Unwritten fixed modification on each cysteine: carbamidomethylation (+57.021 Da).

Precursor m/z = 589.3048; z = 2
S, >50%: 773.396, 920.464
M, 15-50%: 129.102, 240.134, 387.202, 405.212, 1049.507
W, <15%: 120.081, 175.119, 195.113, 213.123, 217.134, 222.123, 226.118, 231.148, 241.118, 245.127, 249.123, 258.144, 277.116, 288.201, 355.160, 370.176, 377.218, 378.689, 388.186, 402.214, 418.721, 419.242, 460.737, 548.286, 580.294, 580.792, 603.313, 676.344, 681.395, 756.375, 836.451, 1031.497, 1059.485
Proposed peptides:
1. KEFPQEMLR: near certain
Modified residues: none; Elemental formula: C52H84N14O15S; Calculated mass: 1176.5961 Da; Precursor error: -0.9 ppm; Bonds covered: 8 of 8; Protein: E3 ubiquitin-protein ligase PHF7 (PHF7, Q9BWX1); Residues: 211-219; Species: Homo sapiens; Neutral mass: 1176.595 Da; Stretches of unproven order: none
Peak labels: 120.081 F immonium, 175.119 y1+, 217.134 FP-CO internal, 226.118 PQ internal, 240.134 b2-H2O+, 241.118 b2-NH3+, 245.127 FP internal, 249.123 EF-CO internal, 258.144 b2+, 277.116 EF internal, 288.201 y2+, 355.160 PQE internal, 377.218 a3+, 378.689 y6-NH3++, 387.202 y6++, 388.186 b3-NH3+, 402.214 y3-NH3+, 405.212 b3+, 419.242 y3+, 460.737 y7++, 548.286 y4+, 580.294 precursor-H2O++, 580.792 precursor-NH3++, 676.344 y5+, 756.375 y6-NH3+, 773.396 y6+, 920.464 y7+, 1031.497 y8-H2O+, 1049.507 y8+

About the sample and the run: The sample derives from Homo sapiens. The protease used was trypsin. MS2 fragmentation method: HCD.